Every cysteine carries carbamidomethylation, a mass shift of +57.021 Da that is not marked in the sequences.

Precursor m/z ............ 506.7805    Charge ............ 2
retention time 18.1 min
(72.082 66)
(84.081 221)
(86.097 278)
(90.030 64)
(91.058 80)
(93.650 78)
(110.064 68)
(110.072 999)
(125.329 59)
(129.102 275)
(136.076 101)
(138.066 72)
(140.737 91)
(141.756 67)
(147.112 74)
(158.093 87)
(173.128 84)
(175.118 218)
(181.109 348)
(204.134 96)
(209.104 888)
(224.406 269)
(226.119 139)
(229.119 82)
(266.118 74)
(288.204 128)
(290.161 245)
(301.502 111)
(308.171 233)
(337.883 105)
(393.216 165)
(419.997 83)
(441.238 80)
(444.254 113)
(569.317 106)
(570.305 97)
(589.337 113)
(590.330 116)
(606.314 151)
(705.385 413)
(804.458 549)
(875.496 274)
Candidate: HAVVVSTGSR, probability 99%
Calculated monoisotopic mass: 1011.5461 Da | Precursor mass error: +0.3 ppm | Matched intensity: 56% | Species: Streptomyces peucetius | Order not fixed by the main ion series: V5-S9
Assignments: 72.082 (V immonium), 110.072 (H immonium), 158.093 (y1-NH3), 175.118 (y1), 181.109 (a2), 209.104 (b2), 290.161 (b3-H2O), 308.171 (b3), 606.314 (y6), 705.385 (y7), 804.458 (y8), 875.496 (y9)

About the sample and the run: Sampled organism(s): Streptomyces peucetius subsp. caesius. Peptides were generated by digestion with trypsin. Acquisition: HCD on Q Exactive HF.